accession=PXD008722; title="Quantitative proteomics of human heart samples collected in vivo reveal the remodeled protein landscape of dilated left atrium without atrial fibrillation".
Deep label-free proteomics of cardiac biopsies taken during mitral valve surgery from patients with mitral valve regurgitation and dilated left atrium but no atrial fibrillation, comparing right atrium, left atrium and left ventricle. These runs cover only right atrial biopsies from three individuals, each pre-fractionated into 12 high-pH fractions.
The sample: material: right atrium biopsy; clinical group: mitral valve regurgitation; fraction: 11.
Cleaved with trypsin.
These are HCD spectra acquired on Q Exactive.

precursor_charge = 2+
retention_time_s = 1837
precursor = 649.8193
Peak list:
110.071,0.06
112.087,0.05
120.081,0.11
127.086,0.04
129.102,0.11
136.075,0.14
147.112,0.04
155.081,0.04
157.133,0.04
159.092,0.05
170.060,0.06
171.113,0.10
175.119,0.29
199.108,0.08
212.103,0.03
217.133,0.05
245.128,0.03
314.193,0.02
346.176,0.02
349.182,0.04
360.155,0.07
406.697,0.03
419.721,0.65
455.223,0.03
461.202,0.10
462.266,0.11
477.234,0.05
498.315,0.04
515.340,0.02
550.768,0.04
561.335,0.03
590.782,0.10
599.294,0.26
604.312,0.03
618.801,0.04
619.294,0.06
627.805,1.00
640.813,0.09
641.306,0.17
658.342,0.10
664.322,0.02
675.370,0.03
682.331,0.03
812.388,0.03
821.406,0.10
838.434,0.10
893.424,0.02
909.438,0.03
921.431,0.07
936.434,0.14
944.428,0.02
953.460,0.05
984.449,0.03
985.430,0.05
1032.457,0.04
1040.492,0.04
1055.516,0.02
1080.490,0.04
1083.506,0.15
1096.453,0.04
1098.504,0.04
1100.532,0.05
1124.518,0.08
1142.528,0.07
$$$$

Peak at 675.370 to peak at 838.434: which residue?
Gap of 163.064 observed, consistent with residue mass 163.063 for tyrosine (Y).

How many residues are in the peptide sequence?
10 residues long.

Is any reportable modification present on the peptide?
Yes. Present: carbamidomethylation on C6.

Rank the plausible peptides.
TPFDYC[+57.0215]ALRR
Match confidence: 0.99

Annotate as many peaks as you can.
y1 175.12 | y4 515.34 | y5 675.37 | y6 838.43 | y6++ 419.72 | y7 953.46 | y7++ 477.23 | y8 1100.53 | y8++ 550.77 | y9++ 599.29 | b2 199.11 | b3 346.18 | b4 461.20 | b9 1124.52 | y2-NH3 314.19 | y4-NH3 498.32 | y5-NH3 658.34 | y6-NH3 821.41 | y7-NH3 936.43 | y8-NH3 1083.51 | y9-NH3++ 590.78 | a2 171.11 | precursor-H2O++ 640.81 | precursor-NH3++ 641.31 | int(PF-CO) 217.13 | int(PF) 245.13 | int(PFD) 360.16 | R-NH3 immonium 112.09 | F immonium 120.08 | Y immonium 136.08

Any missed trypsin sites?
1 skipped, after R9.

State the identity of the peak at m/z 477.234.
The peak at m/z 477.234 belongs to y7++, i.e. the last 7 residues (DYCALRR), charge 2+.

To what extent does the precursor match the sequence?
Error in ppm: +0.2 (calculated m/z 649.8191).